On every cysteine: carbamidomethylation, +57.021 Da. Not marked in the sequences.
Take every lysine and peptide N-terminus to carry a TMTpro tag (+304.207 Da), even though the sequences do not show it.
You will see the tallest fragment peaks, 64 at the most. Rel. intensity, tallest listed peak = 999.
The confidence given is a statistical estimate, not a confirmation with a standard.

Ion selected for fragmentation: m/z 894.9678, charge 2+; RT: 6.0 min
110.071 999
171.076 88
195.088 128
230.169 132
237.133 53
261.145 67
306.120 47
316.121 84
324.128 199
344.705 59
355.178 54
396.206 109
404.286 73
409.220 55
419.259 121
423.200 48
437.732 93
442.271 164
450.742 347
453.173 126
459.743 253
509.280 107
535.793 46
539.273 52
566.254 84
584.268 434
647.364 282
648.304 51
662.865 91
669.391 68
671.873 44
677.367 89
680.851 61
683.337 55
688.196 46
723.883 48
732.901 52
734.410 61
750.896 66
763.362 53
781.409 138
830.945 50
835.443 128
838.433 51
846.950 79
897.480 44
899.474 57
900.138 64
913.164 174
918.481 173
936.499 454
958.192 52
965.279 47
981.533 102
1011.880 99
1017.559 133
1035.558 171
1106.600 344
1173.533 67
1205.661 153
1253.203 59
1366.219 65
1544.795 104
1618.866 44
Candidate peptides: {"NLDSTTVAVHGEEI": "confident"}
Formula: C70[13C]7H126N18[15N]2O28
Mass error: -0.9 ppm
Matched intensity: 55%
Protein match: Cysteine and glycine-rich protein 1 (CSRP1, P21291)
Protein's organism: Homo sapiens
Peak annotations: imm(H) (110.071), internal HG (195.088), internal VH (237.133), y2 (261.145), internal HGE-H2O (306.120), internal HGE (324.128), b1 (419.259), internal VHGE (423.200), internal HGEE (453.173), y5-H2O (566.254), y5 (584.268), b3 (647.364), b10-H2O(2+) (662.865), b10(2+) (671.873), y6 (683.337), b4 (734.410), b5 (835.443), b6-H2O (918.481), b6 (936.499), b7-H2O (1017.559), b7 (1035.558), b8 (1106.600), b9 (1205.661)

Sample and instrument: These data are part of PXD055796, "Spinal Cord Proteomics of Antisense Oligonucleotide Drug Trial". The sample was sourced from Homo sapiens. The protease used was trypsin. Peptides were fragmented with HCD and the spectra were recorded on Orbitrap Astral.